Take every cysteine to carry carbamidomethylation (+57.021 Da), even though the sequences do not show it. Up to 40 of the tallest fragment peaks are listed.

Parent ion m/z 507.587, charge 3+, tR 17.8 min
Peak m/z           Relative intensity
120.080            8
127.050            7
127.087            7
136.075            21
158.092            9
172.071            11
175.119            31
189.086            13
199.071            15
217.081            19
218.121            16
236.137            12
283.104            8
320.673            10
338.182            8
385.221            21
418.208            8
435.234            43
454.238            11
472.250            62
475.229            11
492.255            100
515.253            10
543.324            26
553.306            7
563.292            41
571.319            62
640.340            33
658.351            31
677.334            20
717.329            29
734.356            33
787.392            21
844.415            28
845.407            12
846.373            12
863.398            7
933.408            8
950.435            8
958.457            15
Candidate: RIDSVSEGNAGPYR, very strong, 99%
Mods: none; Calculated monoisotopic mass: 1519.7379 Da; Explained intensity: 94%; Backbone bonds with an ion: 11 of 13; Precursor neutral mass: 1519.739 Da
Ions assigned: 127.09 b2-NH3^2+, 136.08 immonium Y, 158.09 y1-NH3, 172.07 int. GN, 175.12 y1, 189.09 int. SE-CO, 199.07 int. SE-H2O, 217.08 int. SE, 218.12 y3^2+, 320.67 b6-H2O^2+, 338.18 y2, 385.22 b3, 418.21 y3-NH3, 435.23 y3, 454.24 b4-H2O, 472.25 b4, 475.23 y4-NH3, 492.26 y4, 515.25 b10^2+, 543.32 a5, 553.31 b5-H2O, 563.29 y5, 571.32 b5, 640.34 b6-H2O, 658.35 b6, 677.33 y6, 717.33 y7-NH3, 734.36 y7, 787.39 b7, 844.42 b8, 846.37 y8-NH3, 863.40 y8, 933.41 y9-NH3, 950.44 y9, 958.46 b9

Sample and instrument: The sample was taken from Homo sapiens. Experimental condition: material: urine; clinical group: healthy; extract: protein fraction (ultrafiltration retentate, digested); fraction: fraction 6; method: LC-MS/MS, Q Exactive. Fragmentation by HCD.